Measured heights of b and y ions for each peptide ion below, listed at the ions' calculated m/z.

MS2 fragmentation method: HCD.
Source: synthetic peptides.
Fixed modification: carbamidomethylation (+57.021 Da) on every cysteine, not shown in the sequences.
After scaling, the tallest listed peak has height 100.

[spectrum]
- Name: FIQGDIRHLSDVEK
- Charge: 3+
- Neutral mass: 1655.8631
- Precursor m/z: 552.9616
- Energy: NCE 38
ProductMz,Int.,ion
147.113,100,y_1
261.160,34,b_2
276.155,62,y_2
375.224,55,y_3
389.218,6,b_3
446.240,6,b_4
484.259,3,b_8++
490.251,17,y_4
492.267,5,y_8++
540.801,2,b_9++
548.809,96,y_9++
577.283,29,y_5
606.323,6,y_10++
634.833,38,y_11++
641.831,3,b_11++
698.863,68,y_12++
755.405,17,y_13++
827.426,12,y_7
830.452,5,b_7
967.511,4,b_8
983.527,5,y_8
1096.611,9,y_9
1211.638,3,y_10
1268.659,9,y_11

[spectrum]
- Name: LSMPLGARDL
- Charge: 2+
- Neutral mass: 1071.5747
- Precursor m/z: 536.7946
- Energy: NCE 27
ProductMz,Int.,ion
201.123,14,b_2
332.164,1,b_3
371.216,61,y_7++
429.217,1,b_4
436.737,28,y_8++
474.267,2,y_4
531.289,18,y_5
644.373,10,y_6
741.425,100,y_7
872.466,11,y_8
959.498,11,y_9

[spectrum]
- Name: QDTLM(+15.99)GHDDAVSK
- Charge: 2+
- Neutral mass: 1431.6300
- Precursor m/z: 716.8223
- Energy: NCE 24
ProductMz,Int.,ion
147.113,33,y_1
234.145,100,y_2
244.093,22,b_2
333.213,22,y_3
345.140,22,b_3
404.250,44,y_4
488.214,11,y_9++
519.277,22,y_5
550.719,11,b_10++
595.280,89,y_11++
634.304,22,y_6
652.793,22,y_12++
771.363,11,y_7
828.385,67,y_8
975.420,33,y_9
1029.394,33,b_9
1088.504,22,y_10
1189.552,11,y_11
1199.500,44,b_11

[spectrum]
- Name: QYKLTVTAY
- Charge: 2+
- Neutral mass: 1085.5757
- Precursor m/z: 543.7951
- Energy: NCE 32
ProductMz,Int.,ion
182.081,100,y_1
253.118,38,y_2
292.129,4,b_2
354.166,5,y_3
420.224,3,b_3
533.308,4,b_4
634.356,5,b_5
733.424,6,b_6
795.461,5,y_7
834.472,4,b_7
905.509,3,b_8

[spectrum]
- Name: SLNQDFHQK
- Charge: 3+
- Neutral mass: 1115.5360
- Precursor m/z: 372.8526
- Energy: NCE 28
ProductMz,Int.,ion
147.113,74,y_1
201.123,87,b_2
206.619,4,y_3++
275.171,30,y_2
280.153,21,y_4++
337.666,8,y_5++
401.696,16,y_6++
412.230,41,y_3
458.717,53,y_7++
515.259,7,y_8++
559.299,39,y_4
674.326,100,y_5
802.384,22,y_6
916.427,7,y_7

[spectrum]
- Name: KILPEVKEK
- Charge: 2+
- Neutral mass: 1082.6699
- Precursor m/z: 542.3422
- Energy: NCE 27
ProductMz,Int.,ion
147.113,8,y_1
242.186,10,b_2
355.270,27,b_3
365.211,4,y_6++
404.250,5,y_3
421.753,7,y_7++
478.295,5,y_8++
503.319,6,y_4
729.414,100,y_6
808.529,6,b_7
842.498,89,y_7
937.572,8,b_8
955.582,48,y_8

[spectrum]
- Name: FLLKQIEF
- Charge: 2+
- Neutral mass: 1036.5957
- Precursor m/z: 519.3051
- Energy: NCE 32
ProductMz,Int.,ion
166.086,100,y_1
261.160,52,b_2
295.129,4,y_2
374.244,8,b_3
502.339,10,b_4
536.271,6,y_4
630.397,53,b_5
664.366,25,y_5
743.481,36,b_6
777.451,46,y_6
872.524,21,b_7
890.535,6,y_7

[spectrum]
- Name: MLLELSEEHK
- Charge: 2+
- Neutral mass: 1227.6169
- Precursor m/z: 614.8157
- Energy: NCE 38
ProductMz,Int.,ion
147.113,9,y_1
245.132,100,b_2
284.172,73,y_2
358.216,17,b_3
371.690,2,y_6++
413.214,19,y_3
487.258,4,b_4
492.753,3,y_8++
542.257,11,y_4
629.289,41,y_5
742.373,40,y_6
871.416,34,y_7
984.500,37,y_8
1097.584,5,y_9

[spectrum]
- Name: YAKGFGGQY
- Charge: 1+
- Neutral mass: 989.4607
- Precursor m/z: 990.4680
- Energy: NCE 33
ProductMz,Int.,ion
235.108,7,b_2
310.140,12,y_2
363.203,12,b_3
367.161,4,y_3
420.224,47,b_4
424.183,9,y_4
567.293,42,b_5
571.251,10,y_5
624.314,23,b_6
628.273,19,y_6
681.336,19,b_7
756.367,100,y_7
809.394,32,b_8
827.405,32,y_8

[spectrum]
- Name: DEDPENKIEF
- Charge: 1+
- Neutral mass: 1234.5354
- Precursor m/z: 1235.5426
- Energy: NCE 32
ProductMz,Int.,ion
166.086,3,y_1
245.077,20,b_2
295.129,4,y_2
360.104,58,b_3
408.213,3,y_3
457.157,35,b_4
536.308,48,y_4
586.199,48,b_5
650.351,28,y_5
700.242,48,b_6
828.337,23,b_7
876.446,69,y_7
941.421,100,b_8
991.473,5,y_8
1070.464,35,b_9

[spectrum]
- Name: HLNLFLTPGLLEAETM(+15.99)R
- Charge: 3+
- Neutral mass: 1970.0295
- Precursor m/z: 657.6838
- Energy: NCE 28
ProductMz,Int.,ion
175.119,5,y_1
251.150,8,b_2
313.176,6,b_5++
322.154,5,y_2
365.193,5,b_3
369.719,6,b_6++
420.242,20,b_7++
423.202,17,y_3
433.208,7,y_7++
478.277,20,b_4
497.279,10,b_9++
552.245,29,y_4
553.821,9,b_10++
566.787,100,y_10++
610.364,4,b_11++
617.311,11,y_11++
623.282,68,y_5
625.346,40,b_5
674.885,2,b_12++
738.430,55,b_6
752.324,88,y_6
839.477,68,b_7
865.408,48,y_7
978.492,6,y_8
993.552,36,b_9
1035.514,12,y_9
1106.636,27,b_10
1132.567,29,y_10
1219.720,3,b_11
1233.614,2,y_11

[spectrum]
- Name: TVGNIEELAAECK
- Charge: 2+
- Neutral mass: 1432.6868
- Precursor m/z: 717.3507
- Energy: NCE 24
ProductMz,Int.,ion
147.113,2,y_1
201.123,42,b_2
258.145,7,b_3
307.143,14,y_2
372.188,13,b_4
436.186,11,y_3
485.272,17,b_5
507.223,22,y_4
531.760,3,y_9++
578.260,23,y_5
614.314,3,b_6
617.293,8,y_11++
666.827,6,y_12++
691.344,14,y_6
743.357,3,b_7
820.387,24,y_7
856.441,1,b_8
927.478,3,b_9
949.430,78,y_8
998.515,2,b_10
1062.514,22,y_9
1127.558,1,b_11
1176.557,10,y_10
1233.578,100,y_11

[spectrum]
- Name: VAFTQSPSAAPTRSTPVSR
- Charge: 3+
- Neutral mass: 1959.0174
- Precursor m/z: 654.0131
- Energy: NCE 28
ProductMz,Int.,ion
171.113,18,b_2
175.119,2,y_1
318.181,9,b_3
419.229,6,b_4
458.272,1,y_4
500.780,4,y_9++
536.299,4,y_10++
547.287,3,b_5
571.817,2,y_11++
615.333,10,y_12++
634.320,2,b_6
663.860,97,y_13++
707.376,100,y_14++
771.405,72,y_15++
800.410,1,b_16++
821.929,82,y_16++
895.463,45,y_17++
930.982,14,y_18++